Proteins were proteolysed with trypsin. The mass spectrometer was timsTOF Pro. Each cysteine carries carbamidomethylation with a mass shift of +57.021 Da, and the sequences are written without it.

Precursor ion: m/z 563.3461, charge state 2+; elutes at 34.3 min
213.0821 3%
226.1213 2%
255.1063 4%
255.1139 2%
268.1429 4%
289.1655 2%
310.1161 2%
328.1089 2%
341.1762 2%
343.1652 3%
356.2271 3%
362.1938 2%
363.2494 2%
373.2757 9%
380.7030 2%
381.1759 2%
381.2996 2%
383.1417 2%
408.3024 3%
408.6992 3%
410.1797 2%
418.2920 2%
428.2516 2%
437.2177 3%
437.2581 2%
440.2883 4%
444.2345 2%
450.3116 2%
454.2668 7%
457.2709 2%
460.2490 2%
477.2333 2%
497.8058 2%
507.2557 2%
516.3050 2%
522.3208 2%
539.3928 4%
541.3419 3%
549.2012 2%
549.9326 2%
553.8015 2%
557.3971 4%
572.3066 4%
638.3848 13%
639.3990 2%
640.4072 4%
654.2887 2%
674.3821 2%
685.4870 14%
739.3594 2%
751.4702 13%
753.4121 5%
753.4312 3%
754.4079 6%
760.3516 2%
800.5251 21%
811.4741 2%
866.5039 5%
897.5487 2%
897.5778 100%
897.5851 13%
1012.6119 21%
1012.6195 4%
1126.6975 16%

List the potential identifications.
LDPDKLALIK, confident

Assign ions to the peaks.
y3 373.2757
int. DKLA 428.2516
y8-H2O++ 440.2883
int. PDKL 454.2668
y9-H2O++ 497.8058
y5 557.3971
int. PDKLAL 638.3848
y6 685.4870
b7 753.4121
y7 800.5251
b8 866.5039
y8 897.5778
y9 1012.6119

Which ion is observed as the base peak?
The ion y8 gives the peak at m/z 897.5778; it corresponds to the last 8 residues (PDKLALIK), charge 1+.

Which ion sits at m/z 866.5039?
m/z 866.5039: b8, the first 8 residues (LDPDKLAL), charge 1+.

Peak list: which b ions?
b7 and b8.